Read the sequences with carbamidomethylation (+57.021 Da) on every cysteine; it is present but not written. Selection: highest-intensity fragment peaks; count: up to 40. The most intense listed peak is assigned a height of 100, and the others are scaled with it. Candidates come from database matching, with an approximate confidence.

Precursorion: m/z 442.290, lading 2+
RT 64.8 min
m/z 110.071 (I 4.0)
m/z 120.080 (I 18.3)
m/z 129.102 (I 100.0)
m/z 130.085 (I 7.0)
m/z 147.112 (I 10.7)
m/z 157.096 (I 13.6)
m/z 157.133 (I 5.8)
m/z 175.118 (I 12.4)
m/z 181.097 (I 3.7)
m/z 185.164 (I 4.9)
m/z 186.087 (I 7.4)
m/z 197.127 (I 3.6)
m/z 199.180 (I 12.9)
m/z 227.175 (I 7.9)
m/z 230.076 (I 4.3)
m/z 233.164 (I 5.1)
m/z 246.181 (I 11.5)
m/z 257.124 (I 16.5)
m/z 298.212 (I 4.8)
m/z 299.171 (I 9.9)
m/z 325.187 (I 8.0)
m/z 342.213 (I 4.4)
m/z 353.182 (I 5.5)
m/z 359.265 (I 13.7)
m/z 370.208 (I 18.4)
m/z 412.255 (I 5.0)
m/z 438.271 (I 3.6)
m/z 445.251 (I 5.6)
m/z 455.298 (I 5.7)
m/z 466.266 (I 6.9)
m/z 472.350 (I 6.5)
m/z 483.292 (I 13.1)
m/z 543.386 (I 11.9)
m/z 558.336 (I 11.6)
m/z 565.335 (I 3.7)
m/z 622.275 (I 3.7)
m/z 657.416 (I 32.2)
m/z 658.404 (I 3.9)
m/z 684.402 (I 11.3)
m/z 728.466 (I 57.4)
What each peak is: 175.118 [y(1) +R]; 445.251 [y(4) +AQA]; 558.336 [y(5) +L]; 227.175 [b(2) +LL]; 199.180 [a(2)]
Best hit: LLVLAQAR
Reliability: 0.98
Close rivals: none in contention
Calculated mass: 882.5651 Da
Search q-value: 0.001
Source protein: NAD-specific glutamate dehydrogenase (gdh, O53203)
Observed mass: 882.565 Da
Probable second peptide in the scan: GVANALLVK [z=2] - 147.112 [y(1)]; 157.096 [b(2)]; 246.181 [y(2)]; 359.265 [y(3)]; 472.350 [y(4)]; 543.386 [y(5)]; 728.466 [y(7)]

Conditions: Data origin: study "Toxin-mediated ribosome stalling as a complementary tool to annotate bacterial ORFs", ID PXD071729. Biological source: Mycobacterium tuberculosis H37Rv. Proteins were digested with trypsin. Measured on Orbitrap Eclipse.